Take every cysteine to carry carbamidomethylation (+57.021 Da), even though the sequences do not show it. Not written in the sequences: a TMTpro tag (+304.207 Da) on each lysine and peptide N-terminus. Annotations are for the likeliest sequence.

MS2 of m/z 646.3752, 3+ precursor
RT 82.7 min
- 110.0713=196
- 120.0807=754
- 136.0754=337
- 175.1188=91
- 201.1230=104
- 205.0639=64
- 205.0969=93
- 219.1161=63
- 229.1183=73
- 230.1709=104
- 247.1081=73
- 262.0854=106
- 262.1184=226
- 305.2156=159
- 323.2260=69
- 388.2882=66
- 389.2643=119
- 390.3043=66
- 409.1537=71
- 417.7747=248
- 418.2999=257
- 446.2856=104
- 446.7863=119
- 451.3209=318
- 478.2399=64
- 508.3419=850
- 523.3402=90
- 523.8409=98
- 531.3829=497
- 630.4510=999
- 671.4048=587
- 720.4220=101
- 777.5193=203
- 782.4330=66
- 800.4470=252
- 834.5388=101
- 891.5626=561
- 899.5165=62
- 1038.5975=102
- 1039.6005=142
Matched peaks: {"451.3209": "y1", "508.3419": "y2", "671.4048": "y3", "800.4470": "y4", "899.5165": "y5", "418.2999": "b1", "531.3829": "b2", "630.4510": "b3", "777.5193": "b4", "834.5388": "b5", "891.5626": "b6", "1038.5975": "b7", "782.4330": "y4-H2O", "390.3043": "a1", "201.1230": "int VE-CO", "205.0639": "int GM[Oxidation]", "205.0969": "int FG", "229.1183": "int VE", "262.0854": "int GGM[Oxidation]", "262.1184": "int FGG", "409.1537": "int FGGM[Oxidation]", "120.0807": "F immonium", "136.0754": "Y immonium", "305.2156": "intact tag"}
Top hit: LLVFGGM[Oxidation]VEYGK 99%
Chemical formula: C78[13C]14H147N15[15N]4O23S
Calculated mass: 1936.0989 Da
Mass error: +2.5 ppm
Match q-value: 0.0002
Source protein: Host cell factor 1 (HCFC1, P51610)
Residues whose order the peaks leave open: none

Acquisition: Derived from Homo sapiens. Experimental condition: material: cells. Enzyme used for proteolysis: trypsin. Fragmentation mode: HCD.